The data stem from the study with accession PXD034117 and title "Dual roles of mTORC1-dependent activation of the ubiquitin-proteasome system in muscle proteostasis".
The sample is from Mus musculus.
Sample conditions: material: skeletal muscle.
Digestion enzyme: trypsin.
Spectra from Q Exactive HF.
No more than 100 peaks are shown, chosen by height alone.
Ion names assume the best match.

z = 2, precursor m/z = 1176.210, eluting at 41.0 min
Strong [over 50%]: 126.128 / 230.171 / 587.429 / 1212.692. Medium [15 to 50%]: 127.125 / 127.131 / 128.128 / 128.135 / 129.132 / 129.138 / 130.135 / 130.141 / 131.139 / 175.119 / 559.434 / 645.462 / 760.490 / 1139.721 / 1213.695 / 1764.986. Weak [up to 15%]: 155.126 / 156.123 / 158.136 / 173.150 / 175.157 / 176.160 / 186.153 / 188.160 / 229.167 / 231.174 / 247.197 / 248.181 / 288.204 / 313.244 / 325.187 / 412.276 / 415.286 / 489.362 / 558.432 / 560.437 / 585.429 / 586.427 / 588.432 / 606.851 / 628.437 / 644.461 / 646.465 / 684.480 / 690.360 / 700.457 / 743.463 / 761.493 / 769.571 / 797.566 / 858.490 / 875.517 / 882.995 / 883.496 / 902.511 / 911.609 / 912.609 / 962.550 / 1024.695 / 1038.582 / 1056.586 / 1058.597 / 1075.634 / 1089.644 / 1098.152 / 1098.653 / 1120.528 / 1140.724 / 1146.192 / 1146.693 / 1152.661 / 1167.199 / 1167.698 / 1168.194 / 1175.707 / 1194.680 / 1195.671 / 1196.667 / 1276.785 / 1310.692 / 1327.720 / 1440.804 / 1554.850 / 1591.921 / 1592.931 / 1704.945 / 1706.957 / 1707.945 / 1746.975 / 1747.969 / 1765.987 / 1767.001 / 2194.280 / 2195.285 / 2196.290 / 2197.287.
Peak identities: 175.12 y_1 +R, 288.20 y_2 +L, 645.46 y_3 +K[TMT6plex], 760.49 y_4 +D, 875.52 y_5 +D, 962.55 y_6 +S, 1075.63 y_7 +L, 1212.69 y_8 +H, 606.85 y_8++, 1327.72 y_9 +D, 1440.80 y_10 +I, 1554.85 y_11 +N, 1764.99 y_13 +PL, 883.00 y_13++, 587.43 b_1 +[TMT6plex]-K[TMT6plex], 684.48 b_2 +P, 797.57 b_3 +L, 911.61 b_4 +N, 1024.70 b_5 +I, 1139.72 b_6 +D, 1276.79 b_7 +H, 1591.92 b_10 +LSD, 1706.96 b_11 +D, 628.44 y_3-NH3, 743.46 y_4-NH3, 858.49 y_5-NH3, 1058.60 y_7-NH3, 1194.68 y_8-H2O, 1195.67 y_8-NH3, 1310.69 y_9-NH3, 1746.98 y_13-H2O, 1747.97 y_13-NH3, 559.43 a_1, 769.57 a_3, 1167.20 precursor-H2O++, 1167.70 precursor-NH3++, 325.19 int(PLN), 690.36 int(PLNIDH), 230.17 cleaved tag, 126.13 reporter ion, 127.13 reporter ion, 127.13 reporter ion, 128.13 reporter ion, 128.14 reporter ion, 129.13 reporter ion, 129.14 reporter ion, 130.14 reporter ion, 130.14 reporter ion, 131.14 reporter ion, 231.17 cleaved tag isotope, 560.44 a_1 isotope, 588.43 b_1 isotope, 646.47 y_3 isotope, 761.49 y_4 isotope, 883.50 y_13++ isotope, 912.61 b_4 isotope, 1140.72 b_6 isotope, 1168.19 precursor-NH3++ isotope, 1196.67 y_8-NH3 isotope, 1213.70 y_8 isotope, 1592.93 b_10 isotope, 1765.99 y_13 isotope, 1767.00 y_13 2nd isotope
Top candidate: [TMT6plex]-K[TMT6plex]PLNIDHLSDDK[TMT6plex]LR
Confidence: 0.99
Modifications: a TMT 6/10/11-plex tag on the N-terminus, a TMT 6/10/11-plex tag on K1 and a TMT 6/10/11-plex tag on K12
Elemental formula: C96[13C]12H182N25[15N]3O29
Species: Mus musculus
Measured neutral mass: 2350.405 Da